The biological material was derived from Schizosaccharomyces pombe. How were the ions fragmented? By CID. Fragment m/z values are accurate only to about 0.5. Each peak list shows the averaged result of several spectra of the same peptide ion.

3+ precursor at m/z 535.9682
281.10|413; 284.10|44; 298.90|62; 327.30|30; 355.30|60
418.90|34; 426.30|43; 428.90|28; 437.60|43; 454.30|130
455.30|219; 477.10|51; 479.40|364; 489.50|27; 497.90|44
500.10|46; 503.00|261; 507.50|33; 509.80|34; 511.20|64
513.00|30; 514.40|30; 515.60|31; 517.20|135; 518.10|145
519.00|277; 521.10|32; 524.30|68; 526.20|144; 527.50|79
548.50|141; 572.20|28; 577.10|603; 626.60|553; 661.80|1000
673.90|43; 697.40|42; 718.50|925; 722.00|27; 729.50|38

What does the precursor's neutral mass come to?
Subtract 1.00728 from the m/z and multiply the result by 3: 1604.883 Da.

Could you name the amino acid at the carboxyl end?
Lysine, i.e. K.

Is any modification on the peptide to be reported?
No reportable modification.

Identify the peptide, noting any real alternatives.
- GLLAVGWGPHATIWK [0.99]

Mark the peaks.
284.10 b3+, 355.30 b4+, 454.30 b5+, 455.30 y8++, 479.40 y13+++, 511.20 b6+, 517.20 y14+++, 548.50 y9++, 577.10 y10++, 626.60 y11++, 661.80 y12++, 697.40 b7+, 718.50 y13++

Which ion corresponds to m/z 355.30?
The annotation at m/z 355.30 is b4+, which stands for the first 4 residues (GLLA), charge 1+.

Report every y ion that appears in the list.
y8, y9, y10, y11, y12, y13 and y14.

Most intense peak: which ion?
mz=661.80; ion=y12++; description=the last 12 residues (AVGWGPHATIWK), charge 2+

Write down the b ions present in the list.
b3, b4, b5, b6 and b7.